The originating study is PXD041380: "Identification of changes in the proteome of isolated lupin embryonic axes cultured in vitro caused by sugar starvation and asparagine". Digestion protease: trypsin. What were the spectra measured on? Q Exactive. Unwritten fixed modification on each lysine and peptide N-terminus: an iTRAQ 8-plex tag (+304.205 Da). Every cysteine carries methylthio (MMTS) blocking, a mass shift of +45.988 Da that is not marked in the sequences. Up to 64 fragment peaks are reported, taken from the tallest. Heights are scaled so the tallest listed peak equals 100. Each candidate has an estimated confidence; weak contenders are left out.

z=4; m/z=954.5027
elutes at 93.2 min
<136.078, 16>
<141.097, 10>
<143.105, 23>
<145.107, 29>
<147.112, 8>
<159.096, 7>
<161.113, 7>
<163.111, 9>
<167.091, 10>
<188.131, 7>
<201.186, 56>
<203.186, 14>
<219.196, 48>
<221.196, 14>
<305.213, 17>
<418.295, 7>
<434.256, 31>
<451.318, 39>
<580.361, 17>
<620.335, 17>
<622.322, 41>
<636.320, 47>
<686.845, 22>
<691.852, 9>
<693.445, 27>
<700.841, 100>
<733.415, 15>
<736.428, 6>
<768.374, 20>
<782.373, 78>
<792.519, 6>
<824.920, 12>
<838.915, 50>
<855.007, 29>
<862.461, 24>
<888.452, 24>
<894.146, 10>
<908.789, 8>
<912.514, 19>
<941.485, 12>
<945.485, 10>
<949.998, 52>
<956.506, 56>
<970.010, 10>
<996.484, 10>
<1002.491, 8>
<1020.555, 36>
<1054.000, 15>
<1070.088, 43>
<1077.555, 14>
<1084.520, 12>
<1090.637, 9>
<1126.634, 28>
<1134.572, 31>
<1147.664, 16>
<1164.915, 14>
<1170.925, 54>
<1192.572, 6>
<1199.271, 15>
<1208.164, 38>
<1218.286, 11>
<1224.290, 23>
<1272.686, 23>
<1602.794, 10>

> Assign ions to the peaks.
451.318 = y1, 580.361 = y2, 693.445 = y3, 792.519 = y4, 1090.637 = y7, 1147.664 = y8, 855.007 = y10++, 912.514 = y11++, 1020.555 = y13++, 1070.088 = y14++, 1126.634 = y15++, 1208.164 = y16++, 1272.686 = y17++, 434.256 = b1, 620.335 = b2, 733.415 = b3, 862.461 = b4, 1077.555 = b6, 1134.572 = b7, 636.320 = b8++, 700.841 = b9++, 782.373 = b10++, 838.915 = b11++, 888.452 = b12++, 996.484 = b14++, 1054.000 = b15++, 949.998 = prec-H2O++++, 136.078 = imm(Y), 305.213 = tag ion

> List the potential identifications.
EWLESQGHEYIVTDDKEGPNSVLEK, probability 0.99

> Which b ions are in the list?
b1, b2, b3, b4, b6, b7, b8, b9, b10, b11, b12, b14 and b15.

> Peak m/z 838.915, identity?
Ion b11++ is the peak at m/z 838.915: the first 11 residues (EWLESQGHEYI), charge 2+.

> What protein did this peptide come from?
Formate dehydrogenase, mitochondrial (Lalb_Chr02g0160291, A0A6A5MS52, Lupinus albus), residues 67 to 91.

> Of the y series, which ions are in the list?
y1, y2, y3, y4, y7, y8, y10, y11, y13, y14, y15, y16 and y17.